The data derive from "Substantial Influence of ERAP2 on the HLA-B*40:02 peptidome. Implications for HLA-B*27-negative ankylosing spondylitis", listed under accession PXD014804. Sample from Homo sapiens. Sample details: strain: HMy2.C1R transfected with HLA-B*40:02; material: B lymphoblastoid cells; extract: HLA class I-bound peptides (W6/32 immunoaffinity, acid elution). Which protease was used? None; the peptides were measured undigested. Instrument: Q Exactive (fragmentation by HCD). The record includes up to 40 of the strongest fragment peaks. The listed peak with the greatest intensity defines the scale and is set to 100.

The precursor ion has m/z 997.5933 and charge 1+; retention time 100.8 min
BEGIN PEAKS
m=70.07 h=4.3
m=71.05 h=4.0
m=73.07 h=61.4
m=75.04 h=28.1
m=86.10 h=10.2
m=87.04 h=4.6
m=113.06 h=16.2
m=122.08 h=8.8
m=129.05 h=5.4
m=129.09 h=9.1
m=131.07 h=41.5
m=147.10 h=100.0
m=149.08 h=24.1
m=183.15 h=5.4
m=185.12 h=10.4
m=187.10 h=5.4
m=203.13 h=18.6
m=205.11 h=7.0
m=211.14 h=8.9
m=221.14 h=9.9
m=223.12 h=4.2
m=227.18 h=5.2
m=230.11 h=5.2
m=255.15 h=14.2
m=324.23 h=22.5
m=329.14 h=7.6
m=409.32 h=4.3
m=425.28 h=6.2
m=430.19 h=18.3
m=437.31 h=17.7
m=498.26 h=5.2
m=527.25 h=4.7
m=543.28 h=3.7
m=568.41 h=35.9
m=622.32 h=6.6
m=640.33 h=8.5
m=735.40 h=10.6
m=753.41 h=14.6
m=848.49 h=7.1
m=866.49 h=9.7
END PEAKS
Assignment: AEQTPILLL, 99%
Modified residues: none
Formula: C46H80N10O14
Theoretical neutral mass: 996.5855 Da
Share of listed intensity explained: 32%
Source protein: Leucine-rich PPR motif-containing protein, mitochondrial (LRPPRC, P42704)
Taxon: Homo sapiens
Observed mass: 996.586 Da
Residues whose order the peaks leave open: A1-Q3
Peak identities: imm. P (70.07), imm. L/I (86.10), y_2-H2O (227.18), internal PIL (324.23), b_3 (329.14), internal TPIL (425.28), b_4 (430.19), internal PILL (437.31), b_5 (527.25), y_5 (568.41), b_6-H2O (622.32), b_6 (640.33), b_7-H2O (735.40), b_7 (753.41), b_8-H2O (848.49), b_8 (866.49)